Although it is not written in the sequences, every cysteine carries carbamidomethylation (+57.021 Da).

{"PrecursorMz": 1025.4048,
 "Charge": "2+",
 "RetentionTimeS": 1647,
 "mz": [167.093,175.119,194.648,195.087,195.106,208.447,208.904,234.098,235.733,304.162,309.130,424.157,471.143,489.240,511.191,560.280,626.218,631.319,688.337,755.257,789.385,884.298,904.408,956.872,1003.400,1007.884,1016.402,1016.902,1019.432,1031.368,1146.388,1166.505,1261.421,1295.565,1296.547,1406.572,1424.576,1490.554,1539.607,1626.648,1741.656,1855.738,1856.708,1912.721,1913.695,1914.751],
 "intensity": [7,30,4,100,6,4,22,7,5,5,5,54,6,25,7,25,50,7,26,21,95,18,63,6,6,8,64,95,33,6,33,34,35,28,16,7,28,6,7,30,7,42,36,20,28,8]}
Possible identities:
* HGGGDSDEEFDDTGAAGQER [very high]
Mods: none
Calculated mass: 2048.7944 Da
Mass error: +0.3 ppm
Bonds covered: 17 of 19
From protein: Prokaryotic ubiquitin-like protein Pup (pup, A0A9R0NZC8)
Residues: 9-28
Neutral mass: 2048.795 Da
Assigned peaks: 175.119 (y1), 304.162 (y2), 489.240 (y4), 560.280 (y5), 631.319 (y6), 688.337 (y7), 789.385 (y8), 904.408 (y9), 1019.432 (y10), 1166.505 (y11), 1295.565 (y12), 1424.576 (y13), 1539.607 (y14), 1626.648 (y15), 1741.656 (y16), 1855.738 (y18), 1912.721 (y19), 956.872 (y19(2+)), 195.087 (b2), 309.130 (b4), 424.157 (b5), 511.191 (b6), 626.218 (b7), 755.257 (b8), 884.298 (b9), 1031.368 (b10), 1146.388 (b11), 1261.421 (b12), 1406.572 (y13-H2O), 234.098 (b3-H2O), 167.093 (a2), 1016.402 (prec-H2O(2+)), 1016.902 (prec-NH3(2+))

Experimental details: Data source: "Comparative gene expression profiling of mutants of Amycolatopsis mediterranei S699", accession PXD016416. The sample derives from Amycolatopsis mediterranei S699. Recorded for this sample: material: cells. The proteins were cleaved with trypsin. Measured on Q Exactive.